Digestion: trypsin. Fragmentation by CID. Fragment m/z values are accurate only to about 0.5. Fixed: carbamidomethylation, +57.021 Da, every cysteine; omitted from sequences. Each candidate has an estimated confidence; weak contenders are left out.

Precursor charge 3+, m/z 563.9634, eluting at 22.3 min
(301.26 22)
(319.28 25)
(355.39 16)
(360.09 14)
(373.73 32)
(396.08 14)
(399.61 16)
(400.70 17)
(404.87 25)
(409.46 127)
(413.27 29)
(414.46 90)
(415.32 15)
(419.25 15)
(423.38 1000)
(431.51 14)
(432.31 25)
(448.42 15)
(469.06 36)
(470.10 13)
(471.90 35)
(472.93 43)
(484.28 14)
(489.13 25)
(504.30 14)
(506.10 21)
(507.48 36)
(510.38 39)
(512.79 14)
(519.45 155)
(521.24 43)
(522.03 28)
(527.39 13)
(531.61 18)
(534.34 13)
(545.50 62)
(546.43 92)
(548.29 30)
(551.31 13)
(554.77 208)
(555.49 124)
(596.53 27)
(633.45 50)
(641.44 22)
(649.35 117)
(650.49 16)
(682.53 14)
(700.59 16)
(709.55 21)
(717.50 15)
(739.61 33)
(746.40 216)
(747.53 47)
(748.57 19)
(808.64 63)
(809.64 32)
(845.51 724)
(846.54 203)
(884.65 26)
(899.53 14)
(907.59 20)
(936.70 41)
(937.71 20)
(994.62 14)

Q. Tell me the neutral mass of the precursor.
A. The calculation (m/z − 1.00728) × 3 returns 1688.868 Da.

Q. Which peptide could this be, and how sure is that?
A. LVKNAGYVPVTEEDR (confidence 99%)

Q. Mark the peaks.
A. b7++ at 373.73, b8-H2O++ or y7-H2O++ at 414.46, y7++ or b8++ at 423.38, b9++ at 471.90, y8++ at 472.93, y4 at 548.29, y9++ at 554.77, a6 at 555.49, y5 at 649.35, y5 13C at 650.49, y13++ at 739.61, b7 at 746.40, b7 13C at 747.53, y7 or b8 at 845.51

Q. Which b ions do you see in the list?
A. b7 and b9.